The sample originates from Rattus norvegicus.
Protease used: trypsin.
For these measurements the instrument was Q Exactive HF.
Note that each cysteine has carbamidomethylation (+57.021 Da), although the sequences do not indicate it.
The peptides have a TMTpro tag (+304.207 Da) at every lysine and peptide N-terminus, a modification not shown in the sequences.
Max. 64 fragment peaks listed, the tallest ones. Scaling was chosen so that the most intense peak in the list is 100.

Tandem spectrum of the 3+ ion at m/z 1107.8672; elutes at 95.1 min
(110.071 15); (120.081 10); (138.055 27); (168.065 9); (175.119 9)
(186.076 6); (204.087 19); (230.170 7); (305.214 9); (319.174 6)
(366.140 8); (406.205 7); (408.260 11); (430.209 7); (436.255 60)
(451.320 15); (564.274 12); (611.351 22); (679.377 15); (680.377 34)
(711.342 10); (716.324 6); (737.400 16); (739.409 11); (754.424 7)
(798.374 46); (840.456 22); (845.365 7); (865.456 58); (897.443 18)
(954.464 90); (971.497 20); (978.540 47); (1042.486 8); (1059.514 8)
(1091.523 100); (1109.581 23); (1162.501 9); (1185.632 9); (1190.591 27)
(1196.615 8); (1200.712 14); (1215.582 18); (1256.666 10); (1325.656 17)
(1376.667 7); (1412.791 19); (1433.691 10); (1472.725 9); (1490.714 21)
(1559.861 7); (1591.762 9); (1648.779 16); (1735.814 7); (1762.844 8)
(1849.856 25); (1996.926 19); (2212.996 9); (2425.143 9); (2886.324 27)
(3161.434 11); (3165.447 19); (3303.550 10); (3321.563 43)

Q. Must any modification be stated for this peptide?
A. No modifications to list.

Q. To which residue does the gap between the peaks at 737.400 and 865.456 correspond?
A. It works out to 128.056, which fits glutamine (Q) (residue mass 128.059).

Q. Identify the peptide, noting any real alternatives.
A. MPFGQLMSEFGGSGTGGWVHGVSFSASGSR
How sure: high
Alternative assignments: -

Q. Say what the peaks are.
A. 110.071 -> imm H; 120.081 -> imm F; 175.119 -> y1; 305.214 -> intact tag; 319.174 -> y3; 406.205 -> y4; 408.260 -> a1; 430.209 -> int PFGQ; 436.255 -> b1; 564.274 -> y6; 680.377 -> b3; 711.342 -> y7; 737.400 -> b4; 798.374 -> y8; 865.456 -> b5; 897.443 -> y9; 954.464 -> y10; 978.540 -> b6; 1091.523 -> y11; 1109.581 -> b7; 1190.591 -> y12; 1196.615 -> b8; 1325.656 -> b9; 1376.667 -> y13; 1433.691 -> y14; 1472.725 -> b10; 1490.714 -> y15; 1591.762 -> y16; 1648.779 -> y17; 1735.814 -> y18; 1849.856 -> y20; 1996.926 -> y21; 2212.996 -> y23; 2425.143 -> b21; 2886.324 -> y29; 3321.563 -> prec

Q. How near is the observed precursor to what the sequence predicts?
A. We calculate m/z 1107.8629, so the error is +3.9 ppm.

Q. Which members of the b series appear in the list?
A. b1, b3, b4, b5, b6, b7, b8, b9, b10 and b21.

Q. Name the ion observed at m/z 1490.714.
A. Identity of m/z 1490.714: y15 - the last 15 residues (GGWVHGVSFSASGSR), charge 1+.